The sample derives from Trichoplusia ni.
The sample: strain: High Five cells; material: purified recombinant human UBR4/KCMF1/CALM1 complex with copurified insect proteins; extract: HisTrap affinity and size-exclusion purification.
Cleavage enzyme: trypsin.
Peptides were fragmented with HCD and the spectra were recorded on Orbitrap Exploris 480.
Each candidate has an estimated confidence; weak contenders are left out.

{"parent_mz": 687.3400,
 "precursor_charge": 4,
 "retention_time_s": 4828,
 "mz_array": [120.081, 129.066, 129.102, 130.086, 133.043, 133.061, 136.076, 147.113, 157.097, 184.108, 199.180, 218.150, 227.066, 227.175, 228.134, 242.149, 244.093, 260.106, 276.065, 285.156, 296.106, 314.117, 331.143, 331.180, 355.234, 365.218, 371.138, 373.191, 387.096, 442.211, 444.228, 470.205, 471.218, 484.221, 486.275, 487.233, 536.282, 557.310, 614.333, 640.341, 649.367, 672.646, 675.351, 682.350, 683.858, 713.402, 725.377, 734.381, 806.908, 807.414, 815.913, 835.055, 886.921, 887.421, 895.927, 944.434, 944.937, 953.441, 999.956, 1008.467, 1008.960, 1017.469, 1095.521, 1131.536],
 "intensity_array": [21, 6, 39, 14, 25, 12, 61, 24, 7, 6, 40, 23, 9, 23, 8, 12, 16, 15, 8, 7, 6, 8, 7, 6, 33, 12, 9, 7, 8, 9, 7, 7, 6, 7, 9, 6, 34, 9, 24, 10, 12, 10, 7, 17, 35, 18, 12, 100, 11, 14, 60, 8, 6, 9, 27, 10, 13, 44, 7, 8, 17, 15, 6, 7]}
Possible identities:
#1 LLQMAGVQDC[+57.0215]YTSARGSTGTLGNFAK	0.99
Modified residues: carbamidomethylation on C10; Chemical formula: C116H188N34O39S2; Bonds covered: 17 of 25; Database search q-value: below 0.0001; From protein: Small ribosomal subunit protein uS5 (LOC113507345, A0A7E5WYR8); Location: 203-228; Organism: Trichoplusia ni; Residues the ladder does not order: A14-T20, G22-N23
Ions assigned: 120.081 (Imm-F) | 129.066 (int AG) | 129.102 (y1-H2O) | 130.086 (y1-NH3) | 133.043 (Imm-C(cam)) | 136.076 (Imm-Y) | 147.113 (y1) | 157.097 (int GV) | 199.180 (a2) | 218.150 (y2) | 227.175 (b2) | 228.134 (int VQ) | 242.149 (int LQ) | 244.093 (int QD) | 260.106 (int QM) | 276.065 (int DC[+57.0215]) | 285.156 (int GVQ) | 331.143 (int QMA) | 355.234 (b3) | 365.218 (y3) | 373.191 (int LQM) | 444.228 (int LQMA) | 486.275 (b4) | 536.282 (y5) | 557.310 (b5) | 614.333 (b6) | 640.341 (y13++) | 649.367 (y6) | 683.858 (y14++) | 713.402 (b7) | 725.377 (y15-H2O++) | 734.381 (y15++) | 806.908 (y16-H2O++) | 807.414 (y16-H2O++ isotope) | 815.913 (y16++) | 886.921 (y17-H2O++) | 887.421 (y17-NH3++) | 895.927 (y17++) | 944.434 (y18-H2O++) | 944.937 (y18-H2O++ isotope) | 953.441 (y18++) | 1008.467 (y19-H2O++) | 1008.960 (y19-NH3++) | 1017.469 (y19++) | 1095.521 (y21++)